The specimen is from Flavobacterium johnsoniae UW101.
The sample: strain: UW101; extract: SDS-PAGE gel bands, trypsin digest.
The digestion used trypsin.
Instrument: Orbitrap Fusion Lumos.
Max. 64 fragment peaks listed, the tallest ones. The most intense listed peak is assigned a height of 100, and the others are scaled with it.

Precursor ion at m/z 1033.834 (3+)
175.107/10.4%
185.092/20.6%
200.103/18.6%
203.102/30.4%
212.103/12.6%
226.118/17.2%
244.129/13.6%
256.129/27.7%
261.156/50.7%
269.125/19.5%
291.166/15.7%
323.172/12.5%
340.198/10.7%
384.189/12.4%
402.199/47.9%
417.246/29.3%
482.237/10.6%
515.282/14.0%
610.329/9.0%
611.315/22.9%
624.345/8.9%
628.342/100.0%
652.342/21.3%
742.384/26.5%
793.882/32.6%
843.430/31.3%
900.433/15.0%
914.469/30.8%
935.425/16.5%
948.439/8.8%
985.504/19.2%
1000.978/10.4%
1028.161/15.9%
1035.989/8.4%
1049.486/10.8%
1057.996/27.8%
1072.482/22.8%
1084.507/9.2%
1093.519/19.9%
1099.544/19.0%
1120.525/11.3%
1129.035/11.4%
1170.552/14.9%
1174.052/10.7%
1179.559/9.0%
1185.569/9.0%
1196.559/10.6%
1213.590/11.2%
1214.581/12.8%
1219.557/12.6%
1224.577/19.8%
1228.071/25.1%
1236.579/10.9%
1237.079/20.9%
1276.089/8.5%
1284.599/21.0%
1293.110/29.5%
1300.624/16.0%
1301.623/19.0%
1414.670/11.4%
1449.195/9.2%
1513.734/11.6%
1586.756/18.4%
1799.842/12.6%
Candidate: TTAQIHTNYRDGLDVNSNNAATNPNGVNK (confidence 0.99)
Modified residues: none
Elemental formula: C127H203N43O48
Theoretical neutral mass: 3098.4766 Da
Backbone bonds with an ion: 18 of 28
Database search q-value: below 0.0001
Protein match: Outer membrane protein beta-barrel domain-containing protein (Fjoh_1311, A5FKD0)
Position in protein: 254-282
Protein's organism: Flavobacterium johnsoniae
Order not fixed by the main ion series: A3-Q4, N8-D11, G12-D14, P24-N25, G26-V27, N28-K29
Ion assignments: 261.156 is y2, 417.246 is y4, 628.342 is y6, 742.384 is y7, 843.430 is y8, 914.469 is y9, 985.504 is y10, 1099.544 is y11, 1213.590 is y12, 1300.624 is y13, 1414.670 is y14, 1513.734 is y15, 1174.052 is y22^2, 1224.577 is y23^2, 1293.110 is y24^2, 1449.195 is y27^2, 203.102 is b2, 402.199 is b4, 515.282 is b5, 652.342 is b6, 1301.623 is b11, 1586.756 is b14, 793.882 is b14^2, 900.433 is b16^2, 1000.978 is b18^2, 1057.996 is b19^2, 1093.519 is b20^2, 1129.035 is b21^2, 1179.559 is b22^2, 1236.579 is b23^2, 244.129 is y2-NH3, 611.315 is y6-NH3, 1196.559 is y12-NH3, 948.439 is y19-H2O^2, 185.092 is b2-H2O, 256.129 is b3-H2O, 384.189 is b4-H2O, 1284.599 is b11-NH3, 1049.486 is b19-NH3^2, 1084.507 is b20-H2O^2, 1120.525 is b21-NH3^2, 1170.552 is b22-H2O^2, 1228.071 is b23-NH3^2, 1276.089 is b24-H2O^2, 175.107 is a2, 624.345 is a6, 1028.161 is precursor-NH3^3, 200.103 is AQ internal, 212.103 is NP internal, 269.125 is PNG internal, 482.237 is PNGVN internal, 1237.079 is b23^2 isotope